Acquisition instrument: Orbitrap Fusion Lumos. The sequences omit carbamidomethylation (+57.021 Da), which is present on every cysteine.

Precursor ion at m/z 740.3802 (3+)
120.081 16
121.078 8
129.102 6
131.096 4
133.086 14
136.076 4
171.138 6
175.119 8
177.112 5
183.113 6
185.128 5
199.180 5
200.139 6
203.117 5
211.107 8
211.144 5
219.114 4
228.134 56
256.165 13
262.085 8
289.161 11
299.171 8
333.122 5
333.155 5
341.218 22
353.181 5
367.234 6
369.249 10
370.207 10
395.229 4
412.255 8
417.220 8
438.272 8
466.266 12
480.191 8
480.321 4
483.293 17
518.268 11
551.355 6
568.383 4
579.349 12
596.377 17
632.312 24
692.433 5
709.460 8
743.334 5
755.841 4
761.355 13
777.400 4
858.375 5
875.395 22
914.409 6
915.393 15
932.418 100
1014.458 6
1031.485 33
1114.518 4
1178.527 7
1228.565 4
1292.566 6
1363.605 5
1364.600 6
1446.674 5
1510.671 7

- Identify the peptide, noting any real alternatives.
  1. LNLAALIFANM[Oxidation]VGNENTQNR	secure, 99%

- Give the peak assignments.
  175.119 (y1) | 289.161 (y2) | 417.220 (y3) | 518.268 (y4) | 632.312 (y5) | 761.355 (y6) | 875.395 (y7) | 932.418 (y8) | 1031.485 (y9) | 1178.527 (y10) | 1292.566 (y11) | 1363.605 (y12) | 1510.671 (y13) | 755.841 (y13^2) | 228.134 (b2) | 341.218 (b3) | 412.255 (b4) | 483.293 (b5) | 596.377 (b6) | 709.460 (b7) | 858.375 (y7-NH3) | 914.409 (y8-H2O) | 915.393 (y8-NH3) | 1014.458 (y9-NH3) | 1114.518 (y10-CH4SO) | 1228.565 (y11-CH4SO) | 1446.674 (y13-CH4SO) | 211.107 (b2-NH3) | 395.229 (b4-NH3) | 466.266 (b5-NH3) | 579.349 (b6-NH3) | 692.433 (b7-NH3) | 200.139 (a2) | 568.383 (a6) | 185.128 (internal LA) | 219.114 (internal FA) | 256.165 (internal LAA) | 262.085 (internal NM[Oxidation]) | 299.171 (internal NLA) | 333.122 (internal ANM[Oxidation]) | 333.155 (internal FAN) | 369.249 (internal LAAL) | 370.207 (internal NLAA) | 480.191 (internal FANM[Oxidation]) | 120.081 (imm. F) | 1364.600 (y12 isotope)

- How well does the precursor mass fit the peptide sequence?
  Theoretical m/z = 740.3794, thus error = +1.0 ppm.

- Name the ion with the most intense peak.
  The peak at m/z 932.418 comes from y8, that is, the last 8 residues (GNENTQNR), charge 1+.

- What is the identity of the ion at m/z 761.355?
  m/z 761.355 represents y6, namely the last 6 residues (ENTQNR), charge 1+.

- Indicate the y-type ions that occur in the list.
  y1, y2, y3, y4, y5, y6, y7, y8, y9, y10, y11, y12 and y13.